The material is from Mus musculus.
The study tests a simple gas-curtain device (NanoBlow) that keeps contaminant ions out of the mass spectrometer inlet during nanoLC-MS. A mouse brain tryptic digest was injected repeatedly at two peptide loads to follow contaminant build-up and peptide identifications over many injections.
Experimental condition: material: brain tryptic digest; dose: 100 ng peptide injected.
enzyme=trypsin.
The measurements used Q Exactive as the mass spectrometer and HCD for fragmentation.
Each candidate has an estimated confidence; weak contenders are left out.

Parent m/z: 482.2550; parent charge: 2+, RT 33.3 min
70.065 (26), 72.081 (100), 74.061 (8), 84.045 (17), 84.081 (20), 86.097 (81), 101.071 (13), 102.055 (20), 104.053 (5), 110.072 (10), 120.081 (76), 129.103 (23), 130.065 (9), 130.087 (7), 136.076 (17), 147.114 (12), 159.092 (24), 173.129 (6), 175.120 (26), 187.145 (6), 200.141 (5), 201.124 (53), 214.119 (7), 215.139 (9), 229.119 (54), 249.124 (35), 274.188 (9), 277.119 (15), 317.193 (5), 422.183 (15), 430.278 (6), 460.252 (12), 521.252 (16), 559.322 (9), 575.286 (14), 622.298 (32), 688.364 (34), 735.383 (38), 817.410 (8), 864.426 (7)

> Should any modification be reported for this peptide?
Yes; carbamidomethylation on C7.

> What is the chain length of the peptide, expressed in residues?
8 residues long.

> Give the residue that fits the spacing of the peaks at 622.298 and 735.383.
The match is leucine or isoleucine (L/I): gap 113.085, residue mass 113.084.

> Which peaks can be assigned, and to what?
175.12,y1
422.18,y3
521.25,y4
622.30,y5
735.38,y6
864.43,y7
229.12,b2
201.12,a2
187.15,int IT-CO
215.14,int IT
72.08,imm(V)
74.06,imm(T)
84.05,imm(E-H2O)
86.10,imm(L/I)
102.06,imm(E)

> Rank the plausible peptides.
VEITVSC(+57.02)R
Est. probability: 99%

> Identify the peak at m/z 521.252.
The m/z 521.252 peak is y4, meaning the last 4 residues (VSCR), charge 1+.

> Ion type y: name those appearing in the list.
y1, y3, y4, y5, y6 and y7.

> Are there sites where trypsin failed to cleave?
No.

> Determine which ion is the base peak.
The ion imm(V) accounts for m/z 72.081: the immonium ion of valine.